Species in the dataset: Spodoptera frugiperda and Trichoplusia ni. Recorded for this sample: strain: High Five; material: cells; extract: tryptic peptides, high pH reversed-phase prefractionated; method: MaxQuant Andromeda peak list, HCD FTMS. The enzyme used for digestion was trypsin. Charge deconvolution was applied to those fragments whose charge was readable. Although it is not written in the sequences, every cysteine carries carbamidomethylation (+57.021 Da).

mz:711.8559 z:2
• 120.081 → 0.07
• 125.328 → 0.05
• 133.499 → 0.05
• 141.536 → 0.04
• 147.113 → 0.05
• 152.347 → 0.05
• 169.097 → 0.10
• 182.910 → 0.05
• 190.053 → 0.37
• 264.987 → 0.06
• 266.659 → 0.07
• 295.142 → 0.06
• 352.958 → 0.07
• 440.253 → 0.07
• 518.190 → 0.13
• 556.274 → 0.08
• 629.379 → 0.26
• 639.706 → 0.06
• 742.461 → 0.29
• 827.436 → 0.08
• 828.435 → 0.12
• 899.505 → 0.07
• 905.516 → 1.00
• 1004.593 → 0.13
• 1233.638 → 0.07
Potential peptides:
  [Acetyl]-M[Oxidation]DNVYILNNLR: 99%
Chemical formula: C61H99N17O20S
Monoisotopic mass: 1421.6973 Da
Precursor error: -0.0 ppm
Bond coverage: 5 of 10
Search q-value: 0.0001
Peak labels: [(190.05, "b1"), (518.19, "b4"), (629.38, "y5"), (742.46, "y6"), (905.52, "y7"), (1004.59, "y8"), (1233.64, "y10")]